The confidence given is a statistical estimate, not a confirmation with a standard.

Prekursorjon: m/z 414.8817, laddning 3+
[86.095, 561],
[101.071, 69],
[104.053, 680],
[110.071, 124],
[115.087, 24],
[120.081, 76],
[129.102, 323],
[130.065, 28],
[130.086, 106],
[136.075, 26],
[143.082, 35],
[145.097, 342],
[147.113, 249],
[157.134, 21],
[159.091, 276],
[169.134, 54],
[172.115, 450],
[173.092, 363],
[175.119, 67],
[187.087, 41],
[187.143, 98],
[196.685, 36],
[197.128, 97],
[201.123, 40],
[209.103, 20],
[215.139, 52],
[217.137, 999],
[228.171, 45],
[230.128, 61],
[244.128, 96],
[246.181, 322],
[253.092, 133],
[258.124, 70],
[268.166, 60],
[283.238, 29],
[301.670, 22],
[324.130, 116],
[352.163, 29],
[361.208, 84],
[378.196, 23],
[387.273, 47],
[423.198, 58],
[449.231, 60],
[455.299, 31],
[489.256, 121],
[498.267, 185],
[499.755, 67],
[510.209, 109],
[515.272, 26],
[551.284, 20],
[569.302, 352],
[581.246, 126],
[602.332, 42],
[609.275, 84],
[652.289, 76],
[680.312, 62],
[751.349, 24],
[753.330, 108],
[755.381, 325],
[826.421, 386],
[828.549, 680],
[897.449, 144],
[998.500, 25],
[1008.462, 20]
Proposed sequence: MLTAAWAHDVK
Probability: 99%
Other possibilities: none
PTMs: none | Molecular formula: C56H87N15O15S | Monoisotopic mass: 1241.6227 Da | Mass error: +0.5 ppm | Explained intensity: 74% | Bond coverage: 9 of 10 | Protein match: Arginine N-methyltransferase 2 (SMACR_08035, A0A8S8ZNS4) | Location: 22-32 | Organism: Sordaria macrospora | Neutral mass: 1241.623 Da
Assigned peaks: 217.137 -> a2 | 104.053 -> immonium M | 86.095 -> immonium L/I | 826.421 -> y7 | 173.092 -> int. TA | 569.302 -> y5 | 145.097 -> int. TA-CO | 755.381 -> y6 | 129.102 -> y1-H2O | 246.181 -> y2 | 159.091 -> immonium W | 147.113 -> y1 | 498.267 -> y4 | 897.449 -> y8 | 253.092 -> int. HD | 110.071 -> immonium H | 324.130 -> int. AHD | 510.209 -> int. WAHD | 130.086 -> y1-NH3 | 187.143 -> int. LT-CO | 197.128 -> int. LT-H2O | 244.128 -> int. TAA | 361.208 -> y3 | 258.124 -> int. AW | 499.755 -> y9++ | 230.128 -> int. AW-CO | 449.231 -> y8++ | 423.198 -> int. AHDV | 215.139 -> int. LT | 228.171 -> y2-H2O | 143.082 -> int. AA | 352.163 -> int. HDV | 998.500 -> y9 | 115.087 -> int. AA-CO | 378.196 -> y6++ | 209.103 -> int. AH

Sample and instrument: Organism(s): Sordaria macrospora. Conditions of this sample: strain: R19027 (wild type); genotype: wild type; genome: PRJNA391581; material: mycelium; time: 7 days; medium: BMM liquid medium; method: trypsin digestion, pH 8. Digestion was done with trypsin.